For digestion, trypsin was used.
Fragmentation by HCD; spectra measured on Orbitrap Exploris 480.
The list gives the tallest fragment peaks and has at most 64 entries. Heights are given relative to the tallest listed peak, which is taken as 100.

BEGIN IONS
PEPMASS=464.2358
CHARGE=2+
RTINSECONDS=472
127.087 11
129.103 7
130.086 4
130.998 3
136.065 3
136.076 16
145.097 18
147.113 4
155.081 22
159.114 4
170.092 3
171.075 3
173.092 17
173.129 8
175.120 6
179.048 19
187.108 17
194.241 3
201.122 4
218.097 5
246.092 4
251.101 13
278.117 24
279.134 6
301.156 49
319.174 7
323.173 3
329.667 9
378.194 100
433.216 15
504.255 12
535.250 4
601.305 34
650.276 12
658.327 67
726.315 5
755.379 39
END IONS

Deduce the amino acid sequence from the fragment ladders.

The precursor has m/z 464.2358 and charge 2+, which gives a neutral mass of 926.457 Da.

Here is the y series, read from the C-terminus and starting from water plus a proton (19.018):
y1 175.120: +156.102 = R
y3 319.174: +144.054 = a gap that fits G + S (order open)
y4 433.216: +114.042 = N
y5 504.255: +71.039 = A
y6 601.305: +97.050 = P
y7 658.327: +57.022 = G
y8 755.379: +97.052 = P
The gap from the last y ion to the whole peptide (MH+) is 172.09, which corresponds to a gap that fits A + T (order open)

That gives [gap 172.09]PGPAN[gap 144.054]R; these steps do not settle the rest.

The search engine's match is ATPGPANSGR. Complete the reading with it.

172.09 Da is AT, whose residues add up to 172.085.
144.054 Da is SG, whose residues add up to 144.053.
The peptide's calculated mass is 926.457 Da.

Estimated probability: 99%
Peak identities:
175.120: y1 +R
319.174: y3 +SG
433.216: y4 +N
504.255: y5 +A
601.305: y6 +P
301.156: y6²⁺
658.327: y7 +G
329.667: y7²⁺
755.379: y8 +P
378.194: y8²⁺
173.092: b2 +AT
155.081: b2-H2O
145.097: a2
323.173: internal PGPA